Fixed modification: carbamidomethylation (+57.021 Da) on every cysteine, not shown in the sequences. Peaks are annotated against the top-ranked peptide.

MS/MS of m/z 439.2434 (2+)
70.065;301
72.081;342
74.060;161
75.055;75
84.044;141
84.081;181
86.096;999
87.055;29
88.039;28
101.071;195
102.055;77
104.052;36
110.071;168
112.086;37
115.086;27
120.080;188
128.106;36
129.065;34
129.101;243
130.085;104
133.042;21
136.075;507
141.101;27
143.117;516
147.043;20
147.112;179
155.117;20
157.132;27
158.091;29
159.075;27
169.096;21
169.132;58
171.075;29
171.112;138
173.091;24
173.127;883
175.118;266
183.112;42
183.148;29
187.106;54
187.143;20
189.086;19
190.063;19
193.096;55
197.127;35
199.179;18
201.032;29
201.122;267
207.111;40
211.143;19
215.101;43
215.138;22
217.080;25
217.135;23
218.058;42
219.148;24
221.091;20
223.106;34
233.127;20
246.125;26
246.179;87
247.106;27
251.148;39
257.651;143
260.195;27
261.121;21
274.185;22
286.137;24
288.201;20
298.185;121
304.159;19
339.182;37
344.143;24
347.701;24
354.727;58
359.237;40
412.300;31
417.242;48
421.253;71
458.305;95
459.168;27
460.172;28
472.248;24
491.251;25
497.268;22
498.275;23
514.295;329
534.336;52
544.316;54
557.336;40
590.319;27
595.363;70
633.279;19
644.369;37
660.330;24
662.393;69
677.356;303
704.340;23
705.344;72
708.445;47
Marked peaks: y(1) 175.118 | y(2) 304.159 | y(3) 417.242 | y(4) 514.295 | y(4)++ 257.651 | y(5) 677.356 | y(5)++ 339.182 | b(2) 201.122 | y(1)-NH3 158.091 | y(4)-NH3 497.268 | y(5)-NH3 660.330 | b(2)-H2O 183.112 | a(1) 74.060 | a(2) 173.127 | int(PL-CO) 183.148 | int(PL) 211.143 | int(YP-CO) 233.127 | int(YP) 261.121 | imm. P 70.065 | imm. V 72.081 | imm. E-H2O 84.044 | imm. L/I 86.096 | imm. E 102.055 | imm. R-NH3 112.086 | imm. Y 136.075
Proposed sequence: TVYPLER 98%
Chemical formula: C40H64N10O12
Monoisotopic mass: 876.4705 Da
Error: +2.0 ppm
Intensity explained: 54%
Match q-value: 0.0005

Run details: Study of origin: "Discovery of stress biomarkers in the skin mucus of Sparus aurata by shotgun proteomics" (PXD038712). The sample was sourced from Sparus aurata. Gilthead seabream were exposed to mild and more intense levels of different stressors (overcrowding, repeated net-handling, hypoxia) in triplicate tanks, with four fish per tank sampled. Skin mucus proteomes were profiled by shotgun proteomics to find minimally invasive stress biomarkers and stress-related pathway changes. Experimental condition: material: skin mucus; treatment: hypoxia. Cleavage enzyme: trypsin. Spectra were acquired on Q Exactive.